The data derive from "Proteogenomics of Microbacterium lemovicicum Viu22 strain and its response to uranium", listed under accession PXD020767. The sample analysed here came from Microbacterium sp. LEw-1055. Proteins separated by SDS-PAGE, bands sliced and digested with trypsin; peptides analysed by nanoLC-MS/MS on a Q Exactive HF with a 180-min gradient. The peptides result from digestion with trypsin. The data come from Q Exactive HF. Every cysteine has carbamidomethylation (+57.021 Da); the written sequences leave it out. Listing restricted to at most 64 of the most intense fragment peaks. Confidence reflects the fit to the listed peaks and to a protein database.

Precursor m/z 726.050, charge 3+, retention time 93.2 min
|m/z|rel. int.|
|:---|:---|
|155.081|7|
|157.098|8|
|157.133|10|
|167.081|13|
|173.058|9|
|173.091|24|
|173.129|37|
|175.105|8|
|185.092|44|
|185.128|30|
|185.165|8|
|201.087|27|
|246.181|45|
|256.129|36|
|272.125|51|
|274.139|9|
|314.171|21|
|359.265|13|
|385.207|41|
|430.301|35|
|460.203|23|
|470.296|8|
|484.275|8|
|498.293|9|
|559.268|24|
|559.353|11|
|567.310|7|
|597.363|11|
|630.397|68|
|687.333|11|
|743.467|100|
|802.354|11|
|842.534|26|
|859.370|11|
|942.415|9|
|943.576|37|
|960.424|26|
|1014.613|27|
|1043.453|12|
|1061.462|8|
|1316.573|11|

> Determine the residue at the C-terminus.
K, lysine.

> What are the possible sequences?
KTDDVAGDGTTTATVLAQ(deam)ALVK
Certainty: confident, 98%

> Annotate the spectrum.
157.133 (internal LA-CO), 173.091 (b3++), 185.128 (internal LA), 201.087 (internal AQ(deam)), 246.181 (y2+), 256.129 (internal TTA-H2O), 272.125 (internal AQ(deam)A), 274.139 (internal TTA), 314.171 (internal LAQ(deam)), 359.265 (y3+), 385.207 (internal LAQ(deam)A), 430.301 (y4+), 460.203 (b4+), 559.268 (b5+), 559.353 (y5+), 687.333 (b7+), 743.467 (y7+), 802.354 (b8+), 842.534 (y8+), 859.370 (b9+), 942.415 (b10-H2O+), 943.576 (y9+), 960.424 (b10+), 1014.613 (y10+), 1043.453 (b11-H2O+), 1061.462 (b11+), 1316.573 (b14-H2O+)

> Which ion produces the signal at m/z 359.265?
The signal at m/z 359.265 is annotated y3+: the last 3 residues (LVK), charge 1+.

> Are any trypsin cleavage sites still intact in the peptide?
The count is 1, after K1.

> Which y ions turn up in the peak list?
y2, y3, y4, y5, y7, y8, y9 and y10.

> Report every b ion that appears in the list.
b3, b4, b5, b7, b8, b9, b10 and b11.